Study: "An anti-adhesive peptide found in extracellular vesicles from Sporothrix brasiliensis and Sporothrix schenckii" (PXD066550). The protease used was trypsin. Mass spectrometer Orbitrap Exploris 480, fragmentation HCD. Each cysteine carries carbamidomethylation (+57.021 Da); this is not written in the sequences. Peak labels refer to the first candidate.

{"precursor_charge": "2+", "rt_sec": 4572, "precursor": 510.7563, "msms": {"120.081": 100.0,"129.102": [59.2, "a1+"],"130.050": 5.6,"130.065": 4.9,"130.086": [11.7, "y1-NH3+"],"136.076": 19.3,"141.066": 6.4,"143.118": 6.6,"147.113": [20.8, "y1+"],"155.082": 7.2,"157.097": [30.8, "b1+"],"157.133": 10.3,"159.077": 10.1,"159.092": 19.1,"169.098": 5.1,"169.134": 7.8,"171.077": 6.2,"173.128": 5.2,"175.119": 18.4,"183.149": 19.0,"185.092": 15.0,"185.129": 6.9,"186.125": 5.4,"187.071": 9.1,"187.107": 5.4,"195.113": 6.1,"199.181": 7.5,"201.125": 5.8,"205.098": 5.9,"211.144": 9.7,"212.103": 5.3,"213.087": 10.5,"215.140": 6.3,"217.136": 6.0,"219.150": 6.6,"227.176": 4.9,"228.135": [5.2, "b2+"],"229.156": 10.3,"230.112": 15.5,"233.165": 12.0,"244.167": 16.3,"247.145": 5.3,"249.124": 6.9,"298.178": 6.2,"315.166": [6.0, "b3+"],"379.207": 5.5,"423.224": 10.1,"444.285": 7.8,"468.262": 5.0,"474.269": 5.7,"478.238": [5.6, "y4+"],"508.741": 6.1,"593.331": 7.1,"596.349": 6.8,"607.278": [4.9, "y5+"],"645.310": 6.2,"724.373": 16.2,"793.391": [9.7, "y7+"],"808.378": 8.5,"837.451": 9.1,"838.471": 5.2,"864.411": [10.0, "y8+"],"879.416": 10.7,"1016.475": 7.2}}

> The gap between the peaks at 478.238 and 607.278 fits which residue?
They sit 129.040 apart, and that matches glutamate (E) (residue mass 129.043).

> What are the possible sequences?
[+43.0058]-IASVEAEMK (0.90)

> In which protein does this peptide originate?
Mitochondrial import inner membrane translocase subunit TIM10 (TIM10, A0ABP0DVS1, Sporothrix epigloea), residues 83 to 91.

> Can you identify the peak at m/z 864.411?
The signal at m/z 864.411 corresponds to y8+, namely the last 8 residues (ASVEAEMK), charge 1+.

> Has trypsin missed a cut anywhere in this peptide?
No site was missed.